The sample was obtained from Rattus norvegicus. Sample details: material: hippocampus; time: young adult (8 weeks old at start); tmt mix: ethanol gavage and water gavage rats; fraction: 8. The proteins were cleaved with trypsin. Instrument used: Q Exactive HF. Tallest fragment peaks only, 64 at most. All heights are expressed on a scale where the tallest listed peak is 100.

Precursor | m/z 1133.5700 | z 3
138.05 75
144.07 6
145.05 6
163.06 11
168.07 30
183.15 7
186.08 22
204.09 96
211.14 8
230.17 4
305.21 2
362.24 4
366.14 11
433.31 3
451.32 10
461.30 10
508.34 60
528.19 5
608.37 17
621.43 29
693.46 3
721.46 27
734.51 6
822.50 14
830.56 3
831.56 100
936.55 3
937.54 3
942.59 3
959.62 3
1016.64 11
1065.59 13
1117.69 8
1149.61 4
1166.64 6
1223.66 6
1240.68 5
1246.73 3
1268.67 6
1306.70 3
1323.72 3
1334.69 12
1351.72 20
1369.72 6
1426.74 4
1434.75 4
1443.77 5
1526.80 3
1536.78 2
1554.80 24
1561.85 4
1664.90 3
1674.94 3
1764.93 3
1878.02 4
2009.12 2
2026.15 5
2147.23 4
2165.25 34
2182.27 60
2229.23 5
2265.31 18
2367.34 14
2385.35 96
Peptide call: (+304.21)-GVFITN(+1216.42)ETGQPLIGK(+304.21) [strong, 90%]
Mods: a TMTpro tag on the N-terminus, an N-glycan of composition HexNAc2Hex5 on N6 and a TMTpro tag on K15; Elemental formula: C133[13C]14H242N22[15N]4O63; Precursor mass error: -0.0 ppm; Matched intensity: 82%; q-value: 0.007; Source protein: Lysosomal alpha-glucosidase (Gaa, Q6P7A9); Protein positions: 465-479; Residues whose order the peaks leave open: none
Peak labels: [(831.56, "y5"), (2385.35, "Y1"), (204.09, "ox HexNAc"), (138.05, "ox HexNAc fragment"), (2182.27, "Y0"), (508.34, "y2"), (168.07, "ox HexNAc-2H2O"), (621.43, "y3"), (721.46, "b4"), (186.08, "ox HexNAc-H2O"), (1351.72, "b10"), (608.37, "b3"), (822.50, "b5"), (1065.59, "b7"), (1334.69, "b10-NH3"), (366.14, "ox HexHexNAc"), (1016.64, "y7"), (451.32, "y1"), (461.30, "b2"), (1117.69, "y8"), (211.14, "internal PL"), (183.15, "internal PL-CO"), (1166.64, "b8"), (1223.66, "b9"), (144.07, "ox HexNAc fragment"), (734.51, "y4"), (528.19, "ox Hex2HexNAc"), (1561.85, "b12"), (1149.61, "b8-NH3"), (362.24, "b1"), (936.55, "b6"), (1323.72, "a10"), (693.46, "a4"), (1246.73, "y9"), (1674.94, "b13"), (959.62, "y6"), (942.59, "y6-NH3"), (433.31, "a2"), (305.21, "tag ion")]